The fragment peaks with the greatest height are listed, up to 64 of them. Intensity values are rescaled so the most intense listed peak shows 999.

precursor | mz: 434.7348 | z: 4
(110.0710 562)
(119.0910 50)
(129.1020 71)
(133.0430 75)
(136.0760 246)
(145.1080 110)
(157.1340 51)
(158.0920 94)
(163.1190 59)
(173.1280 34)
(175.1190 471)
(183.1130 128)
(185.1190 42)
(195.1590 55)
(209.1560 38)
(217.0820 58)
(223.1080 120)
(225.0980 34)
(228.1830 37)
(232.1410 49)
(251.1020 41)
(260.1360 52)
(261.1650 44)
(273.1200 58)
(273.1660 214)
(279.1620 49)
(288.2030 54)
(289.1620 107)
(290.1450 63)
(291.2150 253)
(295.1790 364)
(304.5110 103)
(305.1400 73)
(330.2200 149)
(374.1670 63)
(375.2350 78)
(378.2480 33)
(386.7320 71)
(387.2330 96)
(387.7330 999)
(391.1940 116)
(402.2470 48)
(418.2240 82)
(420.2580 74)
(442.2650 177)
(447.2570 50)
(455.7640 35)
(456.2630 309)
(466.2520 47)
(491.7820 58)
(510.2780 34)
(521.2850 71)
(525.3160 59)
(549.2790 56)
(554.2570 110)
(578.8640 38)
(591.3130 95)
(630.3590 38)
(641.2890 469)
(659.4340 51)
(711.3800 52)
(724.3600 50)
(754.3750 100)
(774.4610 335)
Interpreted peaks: imm. H 110.0710; imm. Y 136.0760; tag ion 145.1080; y1-NH3 158.0920; y1 175.1190; b1²⁺ 209.1560; TN(+0.98) internal 217.0820; SY-CO internal 223.1080; SY internal 251.1020; y2-NH3 273.1200; y2 290.1450; b5³⁺ 304.5110; b3²⁺ 330.2200; y3-NH3 374.1670; b4²⁺ 387.7330; y3 391.1940; b5-H2O²⁺ 447.2570; b5²⁺ 456.2630; b6²⁺ 491.7820; y4 554.2570; y5 641.2890; b3 659.4340; y6 754.3750; b4 774.4610
Proposed peptide: (+144.10)-K(+144.10)IEDHAISYTN(+0.98)R (0.99)
Mods: an iTRAQ 4-plex tag on the N-terminus, an iTRAQ 4-plex tag on K1 and deamidation on N11; Elemental formula: C70[13C]6H122N20[15N]2O24; Monoisotopic mass: 1734.9144 Da; Error: -2.5 ppm; Explained intensity: 60%; Cleavages seen: 10 of 11; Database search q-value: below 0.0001; Protein: CUB and zona pellucida-like domain-containing protein 1 (Cuzd1, P70412); Protein positions: 330-341; Protein's organism: Mus musculus; Residues whose order the peaks leave open: I2-E3

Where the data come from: The sample analysed here came from Mus musculus. Recorded for this sample: material: sperm; itraq mix: Cmtm4 knockout and wild type. The sample was digested using trypsin. The experiment used Q Exactive as its mass spectrometer.